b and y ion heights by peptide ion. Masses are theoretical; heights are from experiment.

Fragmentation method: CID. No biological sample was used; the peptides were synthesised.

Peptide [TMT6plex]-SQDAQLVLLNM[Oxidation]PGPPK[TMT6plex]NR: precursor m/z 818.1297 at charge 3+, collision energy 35
497.803 <43> = y7++
560.288 <57> = b3
759.383 <57> = b5
790.961 <100> = y12++
840.525 <14> = y5
872.468 <29> = b6
947.051 <43> = y15++
971.536 <43> = b7
994.600 <86> = y7
1084.620 <14> = b8

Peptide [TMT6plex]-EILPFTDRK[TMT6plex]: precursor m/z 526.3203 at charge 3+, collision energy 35
188.642 <3> = y1++
266.692 <77> = y2++
324.206 <3> = y3++
359.213 <15> = b1
374.729 <5> = y4++
376.276 <26> = y1
448.264 <1> = y5++
472.297 <25> = b2
496.790 <18> = y6++
532.377 <5> = y2
553.332 <12> = y7++
585.381 <73> = b3
601.343 <11> = b8++
609.874 <100> = y8++
682.434 <1> = b4
748.451 <1> = y4
829.502 <13> = b5
895.520 <2> = y5
930.550 <2> = b6
992.573 <9> = y6
1045.577 <25> = b7
1105.657 <1> = y7

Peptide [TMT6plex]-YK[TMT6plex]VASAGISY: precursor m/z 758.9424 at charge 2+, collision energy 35
269.113 <2> = y2
393.234 <2> = b1
504.318 <12> = b5++
539.837 <17> = b6++
568.347 <100> = b7++
624.889 <86> = b8++
668.325 <55> = y7
849.560 <4> = b3
920.597 <5> = b4
1007.629 <4> = b5
1078.666 <2> = b6
1124.651 <2> = y9
1135.688 <5> = b7
1248.772 <3> = b8

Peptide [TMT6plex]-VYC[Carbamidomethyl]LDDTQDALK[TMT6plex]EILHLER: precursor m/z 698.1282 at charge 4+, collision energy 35
277.656 <4> = y4++
304.162 <3> = y2
329.239 <7> = b1
334.198 <3> = y5++
390.740 <4> = y6++
417.246 <12> = y3
422.929 <2> = y8+++
455.261 <2> = y7++
460.624 <19> = y9+++
484.303 <17> = y10+++
492.302 <15> = b2
522.645 <4> = y11+++
554.305 <34> = y4
565.331 <5> = y12+++
599.014 <29> = y13+++
633.890 <43> = y8++
637.356 <10> = y14+++
652.333 <42> = b3
667.389 <52> = y5
675.699 <13> = y15+++
690.432 <16> = y9++
713.393 <4> = y16+++
725.951 <47> = y10++
765.417 <26> = b4
766.737 <11> = y17+++
780.473 <11> = y6
783.464 <100> = y11++
791.756 <12> = b16+++
821.091 <3> = y18+++
829.450 <5> = b17+++
847.494 <52> = y12++
872.465 <18> = b18+++
880.444 <31> = b5
898.017 <28> = y13++
909.515 <18> = y7
940.995 <8> = b12++
955.531 <24> = y14++
995.471 <31> = b6
1005.516 <18> = b13++
1013.044 <29> = y15++
1062.058 <7> = b14++
1069.586 <4> = y16++
1096.518 <12> = b7
1118.600 <8> = b15++
1224.577 <1> = b8
1339.604 <3> = b9

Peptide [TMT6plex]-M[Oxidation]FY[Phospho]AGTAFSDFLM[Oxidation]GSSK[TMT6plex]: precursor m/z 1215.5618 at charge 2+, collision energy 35
376.276 <20> = y1
377.206 <8> = b1
463.308 <13> = y2
524.274 <7> = b2
550.340 <8> = y3
607.361 <34> = y4
608.808 <5> = y9++
682.342 <3> = y10++
754.397 <17> = y5
767.304 <18> = b3
768.384 <5> = y12++
796.895 <5> = y13++
832.414 <5> = y14++
838.341 <18> = b4
867.481 <12> = y6
895.362 <12> = b5
953.928 <7> = y15++
996.410 <19> = b6
1014.549 <100> = y7
1027.463 <18> = y16++
1067.447 <23> = b7
1129.576 <56> = y8
1216.608 <4> = y9
1301.547 <6> = b9
1363.677 <34> = y10
1416.574 <73> = b10
1434.714 <22> = y11
1535.761 <12> = y12
1563.643 <10> = b11
1592.783 <18> = y13
1663.820 <16> = y14
1676.727 <20> = b12
1823.762 <9> = b13
1880.784 <4> = b14
1906.850 <5> = y15
1967.816 <1> = b15

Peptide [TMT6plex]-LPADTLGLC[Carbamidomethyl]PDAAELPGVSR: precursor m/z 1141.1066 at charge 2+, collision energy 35
343.254 <18> = b1
418.241 <1> = y4
440.307 <1> = b2
511.344 <4> = b3
515.294 <30> = y5
626.371 <61> = b4
628.378 <29> = y6
636.306 <1> = y12++
727.419 <12> = b5
757.420 <7> = y7
777.901 <1> = y15++
828.457 <15> = y8
840.503 <16> = b6
885.938 <1> = y17++
897.524 <20> = b7
899.495 <100> = y9
921.457 <1> = y18++
969.983 <10> = y19++
1010.608 <28> = b8
1014.521 <5> = y10
1111.574 <55> = y11
1170.639 <23> = b9
1267.692 <2> = b10
1271.605 <38> = y12
1382.719 <49> = b11
1384.689 <11> = y13
1441.710 <39> = y14
1453.756 <4> = b12
1524.793 <4> = b13
1554.794 <10> = y15
1653.836 <17> = b14
1655.842 <60> = y16
1766.920 <17> = b15
1770.869 <4> = y17
1841.906 <2> = y18
1920.994 <3> = b17
1938.959 <60> = y19

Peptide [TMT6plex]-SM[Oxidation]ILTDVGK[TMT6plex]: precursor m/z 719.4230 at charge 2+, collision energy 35
317.202 <6> = b1
376.276 <9> = y1
433.297 <23> = y2
464.238 <8> = b2
532.366 <100> = y3
577.322 <9> = b3
647.393 <12> = y4
690.406 <14> = b4
748.440 <20> = y5
791.453 <6> = b5
861.524 <13> = y6
906.480 <62> = b6
974.608 <8> = y7
1005.549 <8> = b7
1062.570 <4> = b8
1121.644 <3> = y8

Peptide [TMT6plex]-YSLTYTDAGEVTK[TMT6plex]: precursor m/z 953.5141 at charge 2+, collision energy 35
376.276 <14> = y1
393.234 <14> = b1
477.323 <21> = y2
480.266 <18> = b2
576.392 <24> = y3
593.350 <20> = b3
694.397 <27> = b4
705.434 <5> = y4
762.456 <21> = y5
833.493 <100> = y6
857.461 <18> = b5
958.508 <5> = b6
1049.568 <31> = y8
1073.535 <87> = b7
1144.572 <14> = b8
1201.594 <5> = b9
1212.631 <28> = y9
1313.679 <29> = y10
1330.636 <21> = b10
1426.763 <9> = y11
1429.705 <13> = b11
1513.795 <23> = y12
1530.753 <7> = b12

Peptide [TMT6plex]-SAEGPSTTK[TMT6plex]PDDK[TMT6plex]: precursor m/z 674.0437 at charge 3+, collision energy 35
317.202 <7> = b1
376.276 <67> = y1
388.239 <7> = b2
491.303 <50> = y2
517.282 <37> = b3
530.824 <10> = y5++
574.303 <11> = b4
581.348 <10> = y6++
606.330 <3> = y3
631.871 <7> = y7++
659.374 <78> = b9++
703.382 <59> = y4
707.901 <1> = b10++
723.914 <14> = y9++
752.425 <60> = y10++
758.388 <3> = b6
765.414 <86> = b11++
816.946 <13> = y11++
822.928 <100> = b12++
852.464 <20> = y12++
859.436 <3> = b7
960.484 <4> = b8
1060.640 <3> = y5
1161.688 <3> = y6
1262.736 <1> = y7
1317.741 <1> = b9
1349.768 <2> = y8

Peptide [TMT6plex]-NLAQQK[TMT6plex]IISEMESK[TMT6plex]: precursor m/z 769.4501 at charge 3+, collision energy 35
344.213 <16> = b1
376.276 <13> = y1
426.720 <1> = y5++
457.297 <14> = b2
463.308 <29> = y2
526.778 <1> = y7++
528.334 <12> = b3
571.358 <67> = b6++
592.350 <18> = y3
627.900 <100> = b7++
656.393 <12> = b4
684.442 <82> = b8++
723.391 <32> = y4
727.958 <20> = b9++
761.949 <9> = y9++
784.451 <10> = b5
792.480 <48> = b10++
825.979 <17> = y10++
852.433 <16> = y5
858.000 <13> = b11++
890.008 <22> = y11++
922.521 <53> = b12++
925.526 <37> = y12++
939.465 <57> = y6
966.037 <10> = b13++
982.069 <22> = y13++
1052.550 <34> = y7
1141.709 <3> = b6
1165.634 <10> = y8
1254.793 <2> = b7
1367.877 <3> = b8
1583.952 <1> = b10

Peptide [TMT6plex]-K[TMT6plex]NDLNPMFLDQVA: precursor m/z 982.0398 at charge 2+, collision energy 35
570.843 <6> = b6++
587.428 <2> = b1
636.363 <17> = b7++
701.471 <3> = b2
709.897 <32> = b8++
766.439 <23> = b9++
816.498 <19> = b3
823.952 <100> = b10++
887.982 <96> = b11++
920.455 <7> = y8
929.582 <9> = b4
937.516 <39> = b12++
1043.625 <29> = b5
1147.582 <1> = y10
1271.718 <6> = b7
1418.787 <5> = b8
1531.871 <2> = b9
1646.898 <2> = b10

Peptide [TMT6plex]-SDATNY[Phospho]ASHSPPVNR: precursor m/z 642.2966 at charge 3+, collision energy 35
289.162 <7> = y2
291.672 <2> = y5++
335.188 <2> = y6++
388.230 <1> = y3
403.717 <8> = y7++
432.229 <17> = b2
447.233 <5> = y8++
482.752 <3> = y9++
485.283 <10> = y4
503.266 <5> = b3
582.336 <100> = y5
604.314 <23> = b4
628.761 <21> = b9++
661.288 <2> = y11++
669.368 <51> = y6
672.277 <36> = b10++
711.812 <6> = y12++
718.357 <11> = b5
720.803 <4> = b11++
747.330 <10> = y13++
769.330 <2> = b12++
804.844 <3> = y14++
806.427 <9> = y7
818.864 <8> = b13++
875.885 <15> = b14++
893.459 <7> = y8
961.387 <5> = b6
964.496 <2> = y9
1032.424 <13> = b7
1119.456 <7> = b8

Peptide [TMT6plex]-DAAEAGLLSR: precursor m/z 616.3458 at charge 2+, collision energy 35
175.119 <4> = y1
262.151 <5> = y2
273.174 <11> = y5++
308.692 <1> = y6++
345.197 <65> = b1
373.214 <7> = y7++
375.235 <6> = y3
416.234 <38> = b2
487.271 <60> = b3
488.319 <7> = y4
545.341 <17> = y5
687.351 <22> = b5
744.373 <78> = b6
745.420 <30> = y7
816.457 <45> = y8
857.457 <96> = b7
887.495 <100> = y9
970.541 <48> = b8
1057.573 <25> = b9

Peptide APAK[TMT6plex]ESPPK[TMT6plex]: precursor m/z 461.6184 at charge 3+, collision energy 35
169.097 <2> = b2
237.168 <7> = y2++
240.134 <2> = b3
285.694 <100> = y3++
299.200 <9> = b4++
329.210 <8> = y4++
363.721 <13> = b5++
376.276 <31> = y1
393.732 <11> = y5++
407.237 <68> = b6++
473.328 <55> = y2
504.290 <3> = b8++
570.381 <84> = y3
572.361 <15> = y6++
597.392 <9> = b4
607.879 <6> = y7++
656.405 <4> = y8++
657.413 <15> = y4
726.435 <7> = b5
786.456 <3> = y5
813.467 <29> = b6